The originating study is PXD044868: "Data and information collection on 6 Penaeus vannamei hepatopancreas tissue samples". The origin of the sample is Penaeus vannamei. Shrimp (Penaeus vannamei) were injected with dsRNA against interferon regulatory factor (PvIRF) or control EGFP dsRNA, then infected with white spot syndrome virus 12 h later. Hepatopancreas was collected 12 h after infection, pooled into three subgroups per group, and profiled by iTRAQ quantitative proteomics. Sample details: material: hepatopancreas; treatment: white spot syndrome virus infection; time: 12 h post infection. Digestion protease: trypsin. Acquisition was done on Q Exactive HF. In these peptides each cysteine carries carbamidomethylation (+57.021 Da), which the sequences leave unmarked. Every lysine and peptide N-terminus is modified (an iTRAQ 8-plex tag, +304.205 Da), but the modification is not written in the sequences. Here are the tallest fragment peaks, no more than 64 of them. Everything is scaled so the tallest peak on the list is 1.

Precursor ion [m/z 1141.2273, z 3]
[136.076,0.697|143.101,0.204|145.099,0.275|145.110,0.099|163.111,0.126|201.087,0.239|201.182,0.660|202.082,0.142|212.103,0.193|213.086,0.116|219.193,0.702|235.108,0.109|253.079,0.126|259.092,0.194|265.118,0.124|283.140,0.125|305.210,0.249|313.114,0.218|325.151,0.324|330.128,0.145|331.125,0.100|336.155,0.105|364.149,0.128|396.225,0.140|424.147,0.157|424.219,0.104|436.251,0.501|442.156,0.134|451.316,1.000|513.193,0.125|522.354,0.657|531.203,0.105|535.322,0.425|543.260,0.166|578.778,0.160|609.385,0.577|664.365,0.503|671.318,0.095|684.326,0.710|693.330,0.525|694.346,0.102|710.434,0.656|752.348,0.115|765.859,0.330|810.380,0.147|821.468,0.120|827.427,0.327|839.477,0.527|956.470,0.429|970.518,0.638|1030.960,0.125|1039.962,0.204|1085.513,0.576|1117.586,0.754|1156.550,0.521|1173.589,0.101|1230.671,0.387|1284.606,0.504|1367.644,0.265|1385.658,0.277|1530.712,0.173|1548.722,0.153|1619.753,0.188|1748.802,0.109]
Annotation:
  451.316 y1
  522.354 y2
  609.385 y3
  710.434 y4
  839.477 y5
  970.518 y6
  1117.586 y7
  1230.671 y8
  436.251 b1
  535.322 b2
  664.365 b3
  827.427 b4
  956.470 b5
  1085.513 b6
  1156.550 b7
  1284.606 b8
  1385.658 b9
  1548.722 b10
  1619.753 b11
  1748.802 b12
  821.468 y5-H2O
  1367.644 b9-H2O
  1530.712 b10-H2O
  201.087 int EA
  202.082 int NS
  235.108 int YA
  259.092 int EE
  265.118 int TY
  313.114 int ENS-H2O
  330.128 int EEA
  331.125 int ENS
  336.155 int TYA
  364.149 int YAE
  136.076 imm(Y)
  305.210 cleaved tag
Putative IDs:
  MVEYEEAQTYAEENSLLFMETSAK (confidence 0.99)
Mods: only the fixed ones
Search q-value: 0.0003
Neutral mass: 3420.660 Da
Stretches of unproven order: E13-L16